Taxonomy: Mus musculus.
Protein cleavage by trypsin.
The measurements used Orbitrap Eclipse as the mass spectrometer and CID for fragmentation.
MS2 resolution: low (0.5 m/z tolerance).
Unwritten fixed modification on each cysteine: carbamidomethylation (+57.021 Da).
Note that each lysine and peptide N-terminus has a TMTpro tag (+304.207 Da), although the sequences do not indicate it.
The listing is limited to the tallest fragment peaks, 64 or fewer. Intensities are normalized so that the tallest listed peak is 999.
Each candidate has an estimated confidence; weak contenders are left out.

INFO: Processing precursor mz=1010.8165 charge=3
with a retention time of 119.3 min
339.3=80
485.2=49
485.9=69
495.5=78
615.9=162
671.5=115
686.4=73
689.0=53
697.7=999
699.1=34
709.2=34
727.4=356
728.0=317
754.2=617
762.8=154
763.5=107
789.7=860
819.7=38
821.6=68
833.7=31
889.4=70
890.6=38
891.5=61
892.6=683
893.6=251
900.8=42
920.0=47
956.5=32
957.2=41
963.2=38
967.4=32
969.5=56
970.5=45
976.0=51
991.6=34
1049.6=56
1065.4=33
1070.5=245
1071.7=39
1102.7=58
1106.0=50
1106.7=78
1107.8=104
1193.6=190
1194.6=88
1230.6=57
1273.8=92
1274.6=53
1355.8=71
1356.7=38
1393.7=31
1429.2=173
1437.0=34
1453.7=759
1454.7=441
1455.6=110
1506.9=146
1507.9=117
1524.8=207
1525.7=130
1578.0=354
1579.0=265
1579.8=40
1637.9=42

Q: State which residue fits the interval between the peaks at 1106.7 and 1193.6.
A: It works out to 86.9, which fits serine (S) (residue mass 87.0).

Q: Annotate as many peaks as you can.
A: y5 = 671.5 | y7 = 889.4 | y8 = 1049.6 | y9 = 1106.7 | y10 = 1193.6 | y12 = 1453.7 | y12++ = 727.4 | y13 = 1524.8 | y13++ = 762.8 | y14 = 1637.9 | y14++ = 819.7 | y18++ = 1070.5 | b6 = 821.6 | b7 = 892.6 | b9 = 1102.7 | b10++ = 615.9 | b11++ = 697.7 | b12 = 1506.9 | b12++ = 754.2 | b13 = 1578.0 | b13++ = 789.7 | b16++ = 963.2 | b17++ = 991.6 | b22++ = 1273.8 | y7 isotope = 890.6 | b7 isotope = 893.6 | y10 isotope = 1194.6 | y12 isotope = 1454.7 | b12 isotope = 1507.9 | y13 isotope = 1525.7 | b13 isotope = 1579.0

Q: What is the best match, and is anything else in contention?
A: ATASDAAPLQYLAPYSGCSMGEYFR (prob. 99%)